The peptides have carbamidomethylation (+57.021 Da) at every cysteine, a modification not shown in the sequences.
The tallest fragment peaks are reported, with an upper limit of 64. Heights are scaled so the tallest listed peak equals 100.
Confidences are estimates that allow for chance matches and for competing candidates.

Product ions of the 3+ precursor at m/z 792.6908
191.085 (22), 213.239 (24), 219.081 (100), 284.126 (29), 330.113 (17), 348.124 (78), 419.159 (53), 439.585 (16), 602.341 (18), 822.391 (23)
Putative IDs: {"M[Oxidation]AEAM[Oxidation]PAPENTPSTAGADAERAR": 0.60}
Fragment ions: a2 at 191.085; b2 at 219.081; b3-CH4SO at 284.126; b3-H2O at 330.113; b3 at 348.124; b4 at 419.159; y5 at 602.341

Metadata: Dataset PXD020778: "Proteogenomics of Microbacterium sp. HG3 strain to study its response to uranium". Taxon: Microbacterium sp. The sample: strain: HG3. The protein sample was treated with trypsin for digestion. Spectra were acquired on Q Exactive HF.